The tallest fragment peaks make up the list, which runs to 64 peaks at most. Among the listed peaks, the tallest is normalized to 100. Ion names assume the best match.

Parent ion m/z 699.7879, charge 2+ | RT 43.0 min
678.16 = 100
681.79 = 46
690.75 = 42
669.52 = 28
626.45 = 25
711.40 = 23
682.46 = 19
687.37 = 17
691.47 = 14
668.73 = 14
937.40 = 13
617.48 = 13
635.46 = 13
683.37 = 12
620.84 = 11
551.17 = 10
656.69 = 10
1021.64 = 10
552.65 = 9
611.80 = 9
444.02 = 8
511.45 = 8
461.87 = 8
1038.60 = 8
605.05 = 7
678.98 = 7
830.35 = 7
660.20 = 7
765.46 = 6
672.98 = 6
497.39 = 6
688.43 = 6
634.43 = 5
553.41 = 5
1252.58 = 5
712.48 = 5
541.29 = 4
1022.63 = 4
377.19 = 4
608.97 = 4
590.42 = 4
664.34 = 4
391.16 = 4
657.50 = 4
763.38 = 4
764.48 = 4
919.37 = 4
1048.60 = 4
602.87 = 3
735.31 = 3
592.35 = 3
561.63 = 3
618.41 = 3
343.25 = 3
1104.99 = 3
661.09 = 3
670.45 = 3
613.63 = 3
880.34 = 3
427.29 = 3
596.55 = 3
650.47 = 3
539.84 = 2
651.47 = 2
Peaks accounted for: 343.25: b3-H2O; 391.16: y3; 444.02: b4-H2O; 551.17: y4; 611.80: y11-H2O^2; 620.84: y11^2; 664.34: y5; 690.75: p-H2O^2; 735.31: b7; 765.46: y6; 830.35: b8-H2O; 880.34: y7; 919.37: y8-H2O; 937.40: y8; 1252.58: b11
Putative peptide: [Carbamyl]-DTTTGDTLC[Carbamidomethyl]DEK
How sure: likely

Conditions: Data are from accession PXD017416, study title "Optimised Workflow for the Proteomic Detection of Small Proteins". The analysed material came from Bacillus subtilis subsp. subtilis str. 168. The sample: strain: 168 trp+; material: cells; extract: Lys-C digest; method: LTQ Orbitrap Elite, CID. Fragmentation: CID. Fragment masses are of low resolution, good to about 0.5 m/z.